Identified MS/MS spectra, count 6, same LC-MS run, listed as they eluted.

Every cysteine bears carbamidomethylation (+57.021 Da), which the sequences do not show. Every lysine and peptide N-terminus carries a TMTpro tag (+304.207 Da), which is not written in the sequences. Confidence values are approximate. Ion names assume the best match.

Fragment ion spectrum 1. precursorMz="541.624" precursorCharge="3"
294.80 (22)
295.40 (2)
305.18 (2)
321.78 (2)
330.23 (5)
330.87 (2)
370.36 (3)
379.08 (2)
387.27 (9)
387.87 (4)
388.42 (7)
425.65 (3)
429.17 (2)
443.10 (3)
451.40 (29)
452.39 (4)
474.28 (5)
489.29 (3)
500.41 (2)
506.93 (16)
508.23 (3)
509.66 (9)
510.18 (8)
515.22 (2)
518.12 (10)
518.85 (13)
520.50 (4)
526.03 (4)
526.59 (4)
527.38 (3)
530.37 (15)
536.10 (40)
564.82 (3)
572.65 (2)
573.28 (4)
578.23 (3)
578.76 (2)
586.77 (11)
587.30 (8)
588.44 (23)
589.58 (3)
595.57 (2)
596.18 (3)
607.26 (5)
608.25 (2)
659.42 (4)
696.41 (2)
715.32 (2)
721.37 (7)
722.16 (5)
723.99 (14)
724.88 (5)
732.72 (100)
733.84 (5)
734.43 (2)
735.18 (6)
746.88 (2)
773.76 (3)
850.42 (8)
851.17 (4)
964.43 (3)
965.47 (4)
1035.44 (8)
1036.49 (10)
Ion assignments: 451.40 y1 +K, 588.44 y2 +H, 294.80 y2^2, 659.42 y3 +A, 387.27 y4^2 +N, 607.26 b3 +ACA, 721.37 b4 +N, 850.42 b5 +E, 964.43 b6 +N, 1035.44 b7 +A, 586.77 b8^2 +H, 518.12 b7^2 or b2-H2O, 452.39 y1 iso1, 589.58 y2 iso1, 608.25 b3 iso1
Ranking:
1) ACANENAHK (99%)

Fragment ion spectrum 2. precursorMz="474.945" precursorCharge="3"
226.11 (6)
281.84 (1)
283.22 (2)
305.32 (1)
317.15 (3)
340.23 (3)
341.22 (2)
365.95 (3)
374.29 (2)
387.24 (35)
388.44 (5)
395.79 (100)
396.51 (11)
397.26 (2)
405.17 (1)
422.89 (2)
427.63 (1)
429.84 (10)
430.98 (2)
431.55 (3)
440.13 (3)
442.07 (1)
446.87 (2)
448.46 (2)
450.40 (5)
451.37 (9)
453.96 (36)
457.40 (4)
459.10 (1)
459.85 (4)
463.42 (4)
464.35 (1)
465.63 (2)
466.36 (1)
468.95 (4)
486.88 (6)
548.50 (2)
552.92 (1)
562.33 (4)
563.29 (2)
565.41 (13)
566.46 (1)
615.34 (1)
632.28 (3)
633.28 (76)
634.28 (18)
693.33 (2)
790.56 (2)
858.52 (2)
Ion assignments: 451.37 y1 +K, 565.41 y2 +N, 283.22 y2^2, 693.33 y3 +Q, 790.56 y4 +P, 395.79 y4^2, 431.55 y5^2 +A, 562.33 b2 +EQ, 633.28 b3 +A, 365.95 b4^2 +P, 429.84 b5^2 +Q, 563.29 b2 iso1, 566.46 y2 iso1, 634.28 b3 iso1
Ranking:
1) EQAPQNK (99%)

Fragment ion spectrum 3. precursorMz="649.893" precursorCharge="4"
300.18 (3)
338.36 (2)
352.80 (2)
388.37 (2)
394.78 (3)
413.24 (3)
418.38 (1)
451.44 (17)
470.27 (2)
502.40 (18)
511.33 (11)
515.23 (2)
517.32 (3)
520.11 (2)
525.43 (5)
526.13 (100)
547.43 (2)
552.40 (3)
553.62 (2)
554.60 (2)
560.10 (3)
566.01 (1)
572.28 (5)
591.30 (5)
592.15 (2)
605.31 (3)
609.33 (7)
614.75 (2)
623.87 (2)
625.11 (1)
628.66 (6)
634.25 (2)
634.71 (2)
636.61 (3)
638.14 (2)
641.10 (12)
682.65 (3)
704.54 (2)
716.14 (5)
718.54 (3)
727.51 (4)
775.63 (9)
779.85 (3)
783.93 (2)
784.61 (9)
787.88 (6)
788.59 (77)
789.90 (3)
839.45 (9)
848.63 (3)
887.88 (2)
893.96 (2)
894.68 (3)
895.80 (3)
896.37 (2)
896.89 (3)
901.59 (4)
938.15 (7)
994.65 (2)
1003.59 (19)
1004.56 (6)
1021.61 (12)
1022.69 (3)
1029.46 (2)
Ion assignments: 451.44 y1 +K, 552.40 y2 +T, 609.33 y3 +G, 1021.61 y7, 511.33 y7^2, 784.61 y9^2 +NK, 848.63 y10^2 +Q, 901.59 b5, 938.15 b11^2, 994.65 b12^2 +L, 591.30 y3-H2O, 704.54 y4-H2O, 1003.59 y7-H2O, 502.40 y7-H2O^2, 775.63 y9-H2O^2, 839.45 y10-H2O^2, 788.59 b4 or b8^2, 592.15 y3-H2O iso1, 1004.56 y7-H2O iso1, 1022.69 y7 iso1
Ranking:
1) LIEQLQNKPSDLGTK (99%)

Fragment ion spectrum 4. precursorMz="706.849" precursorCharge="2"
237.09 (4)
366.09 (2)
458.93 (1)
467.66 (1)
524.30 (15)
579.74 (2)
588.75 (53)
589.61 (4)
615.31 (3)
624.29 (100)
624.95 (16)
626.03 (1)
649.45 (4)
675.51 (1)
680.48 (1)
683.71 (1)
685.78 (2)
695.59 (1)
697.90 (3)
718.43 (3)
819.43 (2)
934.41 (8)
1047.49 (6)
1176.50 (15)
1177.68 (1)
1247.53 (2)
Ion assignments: 237.09 y2 +AF, 366.09 y3 +E, 718.43 b3 +SYY, 819.43 b4 +T, 934.41 b5 +D, 1047.49 b6 +L, 1176.50 b7 +E, 1247.53 b8 +A, 697.90 prec-H2O^2, 1177.68 b7 iso1
Ranking:
1) SYYTDLEAF (90%)

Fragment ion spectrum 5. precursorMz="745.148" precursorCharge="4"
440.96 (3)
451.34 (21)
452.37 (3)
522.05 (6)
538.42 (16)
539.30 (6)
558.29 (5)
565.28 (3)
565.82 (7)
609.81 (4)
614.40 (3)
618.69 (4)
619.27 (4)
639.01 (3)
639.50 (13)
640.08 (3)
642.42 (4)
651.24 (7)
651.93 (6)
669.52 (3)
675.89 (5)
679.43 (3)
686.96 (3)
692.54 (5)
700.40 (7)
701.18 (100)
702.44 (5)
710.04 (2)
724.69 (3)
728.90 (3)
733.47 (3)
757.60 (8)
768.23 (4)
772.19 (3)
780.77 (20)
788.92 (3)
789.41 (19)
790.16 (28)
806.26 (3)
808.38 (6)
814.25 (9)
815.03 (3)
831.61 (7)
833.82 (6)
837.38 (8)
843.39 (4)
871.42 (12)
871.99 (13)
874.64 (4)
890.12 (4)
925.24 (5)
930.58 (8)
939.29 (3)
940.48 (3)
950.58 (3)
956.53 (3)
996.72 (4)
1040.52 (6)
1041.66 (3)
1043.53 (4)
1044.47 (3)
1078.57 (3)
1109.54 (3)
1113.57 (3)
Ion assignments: 451.34 y1 +K, 538.42 y2 +S, 639.50 y3 +T, 789.41 y12^2, 930.58 b5, 1043.53 b6 +L, 701.18 b10^2, 757.60 b11^2 +I, 871.42 b13^2 +DI, 452.37 y1 iso1, 539.30 y2 iso1, 1044.47 b6 iso1
Ranking:
1) MFMSELSGNVIDICPVGALTSK (90%)

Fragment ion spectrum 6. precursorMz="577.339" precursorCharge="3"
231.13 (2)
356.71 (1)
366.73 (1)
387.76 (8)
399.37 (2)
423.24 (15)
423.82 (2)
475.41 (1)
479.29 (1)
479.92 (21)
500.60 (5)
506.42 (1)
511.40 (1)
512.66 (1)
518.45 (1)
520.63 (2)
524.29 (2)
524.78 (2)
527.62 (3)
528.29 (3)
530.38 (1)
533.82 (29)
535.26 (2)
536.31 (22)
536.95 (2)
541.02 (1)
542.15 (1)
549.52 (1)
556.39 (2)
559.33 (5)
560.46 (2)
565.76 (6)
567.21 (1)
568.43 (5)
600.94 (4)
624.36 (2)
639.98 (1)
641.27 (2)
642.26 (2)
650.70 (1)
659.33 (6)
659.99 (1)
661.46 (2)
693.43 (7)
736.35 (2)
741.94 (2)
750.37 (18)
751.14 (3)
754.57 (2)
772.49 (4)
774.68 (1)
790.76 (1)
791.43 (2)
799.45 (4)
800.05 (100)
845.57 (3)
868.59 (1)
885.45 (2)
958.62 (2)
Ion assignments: 659.33 y6, 772.49 y7 +L, 885.45 y8 +I, 661.46 b4, 845.57 b6 +LA, 423.24 b6^2, 958.62 b7 +I, 479.92 b7^2, 536.31 b8^2 +L, 600.94 b9^2 +E, 693.43 b11^2 +NA, 750.37 b12^2 +N, 800.05 b13^2 +V, 399.37 y4-NH3
Ranking:
1) TPSALAILENANVL (90%)

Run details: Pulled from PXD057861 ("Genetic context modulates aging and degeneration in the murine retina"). Taxon: Mus musculus. Conditions of this sample: material: retina; mixed conditions: nine mouse strains at 4, 12 and 18 months, both sexes, plus pooled carrier channel. Protease used: trypsin. MS instrument: Orbitrap Eclipse | fragmentation: CID. The fragment scans are low resolution (about ±0.5 m/z).